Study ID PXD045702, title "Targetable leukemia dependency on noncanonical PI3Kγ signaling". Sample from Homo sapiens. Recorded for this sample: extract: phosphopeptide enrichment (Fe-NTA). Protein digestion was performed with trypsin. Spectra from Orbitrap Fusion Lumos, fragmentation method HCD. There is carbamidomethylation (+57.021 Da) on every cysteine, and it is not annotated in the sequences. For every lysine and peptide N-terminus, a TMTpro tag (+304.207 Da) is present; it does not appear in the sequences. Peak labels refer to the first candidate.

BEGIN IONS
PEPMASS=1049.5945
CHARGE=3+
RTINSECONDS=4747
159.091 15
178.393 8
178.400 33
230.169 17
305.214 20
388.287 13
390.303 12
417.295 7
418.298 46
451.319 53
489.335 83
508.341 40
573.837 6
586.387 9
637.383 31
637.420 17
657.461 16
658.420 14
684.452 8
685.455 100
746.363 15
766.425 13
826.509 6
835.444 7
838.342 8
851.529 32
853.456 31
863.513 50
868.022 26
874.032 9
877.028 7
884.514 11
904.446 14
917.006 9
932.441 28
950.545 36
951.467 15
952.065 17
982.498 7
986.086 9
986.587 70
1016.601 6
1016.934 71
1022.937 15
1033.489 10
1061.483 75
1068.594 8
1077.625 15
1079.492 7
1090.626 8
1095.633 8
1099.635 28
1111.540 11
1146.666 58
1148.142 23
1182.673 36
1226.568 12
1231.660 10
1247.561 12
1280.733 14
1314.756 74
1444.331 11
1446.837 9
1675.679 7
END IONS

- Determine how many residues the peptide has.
  21 residues long.

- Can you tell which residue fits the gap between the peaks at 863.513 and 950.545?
  A gap of 87.032 fits serine (S), residue mass 87.032.

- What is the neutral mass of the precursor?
  Take the m/z, subtract 1.00728, multiply what remains by 3, and you get 3145.762 Da.

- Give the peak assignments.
  y(1)+ +K 451.319
y(3)+ +SV 637.420
y(5)+ +PE 863.513
y(6)+ +S 950.545
y(8)+ +PV 1146.666
y(8)++ 573.837
y(10)+ +PA 1314.756
y(11)++ +K 874.032
y(13)++ +PQ 986.587
y(15)++ +PE 1099.635
y(17)++ +PS[Phospho] 1231.660
b(1)+ +L 418.298
b(2)+ +A 489.335
b(3)+ +P 586.387
b(4)+ +V 685.455
b(11)++ 917.006
y(15)-H2O++ 1090.626
y(17)-H3PO4++ 1182.673
y(19)-H3PO4++ 1280.733
b(6)-H3PO4+ 851.529
b(8)-H3PO4+ 1077.625
b(11)-H3PO4++ 868.022
b(13)-H3PO4++ 952.065
a(1)+ 390.303
a(4)+ 657.461
p-H3PO4+++ 1016.934
internal-PQK 658.420
internal-PQKPA 826.509
internal-PEPQK 884.514
cleaved tag 305.214

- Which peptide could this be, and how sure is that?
  1. LAPVPS[Phospho]PEPQKPAPVSPESVK - 99%

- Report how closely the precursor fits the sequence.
  +0.2 ppm, based on a calculated m/z of 1049.5943.

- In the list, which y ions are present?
  y1, y3, y5, y6, y8, y10, y11, y13, y15 and y17.

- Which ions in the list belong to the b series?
  b1, b2, b3, b4 and b11.

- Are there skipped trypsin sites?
  Zero missed sites.